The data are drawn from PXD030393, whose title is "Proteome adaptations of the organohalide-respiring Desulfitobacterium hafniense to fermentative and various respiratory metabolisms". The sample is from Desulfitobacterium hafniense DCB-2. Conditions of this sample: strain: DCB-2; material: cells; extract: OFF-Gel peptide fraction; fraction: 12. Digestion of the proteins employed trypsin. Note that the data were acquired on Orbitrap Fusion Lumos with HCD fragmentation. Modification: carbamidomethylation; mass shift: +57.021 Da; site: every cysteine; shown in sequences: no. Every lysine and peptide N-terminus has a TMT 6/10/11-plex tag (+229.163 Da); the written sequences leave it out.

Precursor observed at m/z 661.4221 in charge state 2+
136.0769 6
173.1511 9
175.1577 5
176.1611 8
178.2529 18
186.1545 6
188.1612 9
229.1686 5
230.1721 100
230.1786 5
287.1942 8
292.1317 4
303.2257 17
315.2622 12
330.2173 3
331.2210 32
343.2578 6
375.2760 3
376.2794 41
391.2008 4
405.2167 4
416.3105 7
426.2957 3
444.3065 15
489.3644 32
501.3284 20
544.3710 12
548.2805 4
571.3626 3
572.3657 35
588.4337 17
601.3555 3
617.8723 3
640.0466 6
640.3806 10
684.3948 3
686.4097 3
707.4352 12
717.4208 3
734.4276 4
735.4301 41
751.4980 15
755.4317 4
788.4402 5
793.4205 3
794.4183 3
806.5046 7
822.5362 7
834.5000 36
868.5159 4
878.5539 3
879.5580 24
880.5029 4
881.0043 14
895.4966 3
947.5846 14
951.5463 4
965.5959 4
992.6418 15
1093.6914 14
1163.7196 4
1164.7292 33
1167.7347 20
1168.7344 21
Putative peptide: NATIGFLK
Assignment confidence: tentative, 60%
Runners-up: another sequence or form [tentative, 40%]
Assigned peaks: 230.1721 = intact tag; 376.2794 = y1; 489.3644 = y2; 686.4097 = b5